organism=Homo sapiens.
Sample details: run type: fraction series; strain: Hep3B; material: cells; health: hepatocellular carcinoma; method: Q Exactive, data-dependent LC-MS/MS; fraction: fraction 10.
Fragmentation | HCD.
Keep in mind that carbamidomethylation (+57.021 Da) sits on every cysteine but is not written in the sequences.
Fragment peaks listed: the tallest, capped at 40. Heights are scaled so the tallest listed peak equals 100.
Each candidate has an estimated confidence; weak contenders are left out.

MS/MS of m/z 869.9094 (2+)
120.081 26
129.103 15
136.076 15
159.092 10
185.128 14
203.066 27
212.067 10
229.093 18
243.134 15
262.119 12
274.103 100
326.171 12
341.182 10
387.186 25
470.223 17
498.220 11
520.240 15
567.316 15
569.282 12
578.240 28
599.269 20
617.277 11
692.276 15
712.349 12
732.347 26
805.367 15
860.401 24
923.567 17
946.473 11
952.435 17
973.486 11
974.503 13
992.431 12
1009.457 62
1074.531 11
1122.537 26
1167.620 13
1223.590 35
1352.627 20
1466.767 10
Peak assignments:
578.24,y4
692.28,y5
805.37,y6
952.44,y7
1009.46,y8
1122.54,y9
1223.59,y10
1352.63,y11
203.07,b2
274.10,b3
387.19,b4
617.28,b6
992.43,y8-NH3
498.22,b5-H2O
599.27,b6-H2O
712.35,b7-H2O
185.13,internal AL
243.13,internal LE
120.08,Imm-F
136.08,Imm-Y
Sequence: SDALETLGFLNHYQM - high, 99%
Mods: none; Explained intensity: 64%; Bonds covered: 10 of 14; Protein: Heterogeneous nuclear ribonucleoprotein L (HNRNPL, P14866); Neutral mass: 1737.804 Da